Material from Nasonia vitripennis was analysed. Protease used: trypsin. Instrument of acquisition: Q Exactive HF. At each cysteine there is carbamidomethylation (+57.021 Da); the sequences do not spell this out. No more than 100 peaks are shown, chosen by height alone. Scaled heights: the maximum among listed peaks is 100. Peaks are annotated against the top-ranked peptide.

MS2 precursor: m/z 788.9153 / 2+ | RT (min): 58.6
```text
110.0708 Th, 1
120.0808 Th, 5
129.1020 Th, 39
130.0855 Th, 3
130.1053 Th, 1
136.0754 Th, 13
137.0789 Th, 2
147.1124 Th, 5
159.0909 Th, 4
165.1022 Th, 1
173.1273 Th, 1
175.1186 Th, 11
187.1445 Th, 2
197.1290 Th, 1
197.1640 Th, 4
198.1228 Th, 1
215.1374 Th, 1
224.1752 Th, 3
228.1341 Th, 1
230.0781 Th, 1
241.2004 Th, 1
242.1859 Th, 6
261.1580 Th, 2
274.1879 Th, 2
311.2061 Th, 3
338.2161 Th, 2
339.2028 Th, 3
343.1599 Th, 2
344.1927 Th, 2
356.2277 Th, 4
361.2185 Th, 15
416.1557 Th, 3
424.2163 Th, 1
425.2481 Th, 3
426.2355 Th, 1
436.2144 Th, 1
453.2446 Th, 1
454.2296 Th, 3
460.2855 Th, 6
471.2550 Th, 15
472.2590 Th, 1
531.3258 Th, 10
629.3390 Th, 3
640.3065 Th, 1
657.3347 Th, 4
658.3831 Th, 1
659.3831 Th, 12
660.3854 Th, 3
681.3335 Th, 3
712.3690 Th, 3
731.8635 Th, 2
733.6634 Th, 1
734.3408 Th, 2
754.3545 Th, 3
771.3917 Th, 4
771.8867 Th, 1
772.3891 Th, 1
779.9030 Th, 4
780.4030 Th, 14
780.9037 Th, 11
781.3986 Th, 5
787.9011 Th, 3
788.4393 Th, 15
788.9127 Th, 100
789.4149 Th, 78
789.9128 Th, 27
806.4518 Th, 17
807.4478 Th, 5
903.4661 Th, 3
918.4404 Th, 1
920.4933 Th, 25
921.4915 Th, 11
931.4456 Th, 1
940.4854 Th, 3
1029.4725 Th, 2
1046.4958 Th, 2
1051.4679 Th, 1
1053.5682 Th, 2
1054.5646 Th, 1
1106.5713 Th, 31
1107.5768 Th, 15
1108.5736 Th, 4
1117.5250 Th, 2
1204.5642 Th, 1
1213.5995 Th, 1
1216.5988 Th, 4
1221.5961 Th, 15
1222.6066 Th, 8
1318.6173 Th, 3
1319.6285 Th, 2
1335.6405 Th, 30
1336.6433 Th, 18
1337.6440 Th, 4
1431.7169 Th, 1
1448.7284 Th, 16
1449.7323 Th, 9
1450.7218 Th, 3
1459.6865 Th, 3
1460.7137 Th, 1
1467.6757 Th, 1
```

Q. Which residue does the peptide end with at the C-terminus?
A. R = arginine.

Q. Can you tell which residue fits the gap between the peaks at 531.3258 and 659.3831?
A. The interval measures 128.0573 and matches glutamine (Q), residue mass 128.0586.

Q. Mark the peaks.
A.
m/z 175.1186: y1
m/z 274.1879: y2
m/z 361.2185: y3
m/z 460.2855: y4
m/z 531.3258: y5
m/z 659.3831: y6
m/z 806.4518: y7
m/z 920.4933: y8
m/z 1106.5713: y9
m/z 1221.5961: y10
m/z 1335.6405: y11
m/z 1448.7284: y12
m/z 242.1859: b2
m/z 356.2277: b3
m/z 471.2550: b4
m/z 657.3347: b5
m/z 918.4404: b7
m/z 1046.4958: b8
m/z 1216.5988: b10
m/z 344.1927: y3-NH3
m/z 903.4661: y8-NH3
m/z 1204.5642: y10-NH3
m/z 1318.6173: y11-NH3
m/z 224.1752: b2-H2O
m/z 338.2161: b3-H2O
m/z 339.2028: b3-NH3
m/z 453.2446: b4-H2O
m/z 454.2296: b4-NH3
m/z 640.3065: b5-NH3
m/z 754.3545: b6-NH3
m/z 1029.4725: b8-NH3
m/z 629.3390: a5
m/z 779.9030: p-H2O²⁺
m/z 780.4030: p-NH3²⁺
m/z 788.9127: p²⁺
m/z 228.1341: internal-LN
m/z 230.0781: internal-ND
m/z 343.1599: internal-LND
m/z 416.1557: internal-NDW
m/z 120.0808: imm(F)
m/z 159.0909: imm(W)
m/z 472.2590: b4 isotope
m/z 660.3854: y6 isotope
m/z 780.9037: p-NH3²⁺ isotope
m/z 781.3986: p-NH3²⁺ 2nd isotope
m/z 789.4149: p²⁺ isotope
m/z 789.9128: p²⁺ 2nd isotope
m/z 807.4478: y7 isotope
m/z 921.4915: y8 isotope
m/z 1107.5768: y9 isotope
m/z 1108.5736: y9 2nd isotope
m/z 1222.6066: y10 isotope
m/z 1319.6285: y11-NH3 isotope
m/z 1336.6433: y11 isotope
m/z 1337.6440: y11 2nd isotope
m/z 1449.7323: y12 isotope

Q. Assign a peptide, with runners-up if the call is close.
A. KLNDWNFQAVSVR (secure)

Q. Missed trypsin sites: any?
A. 1 found, after K1.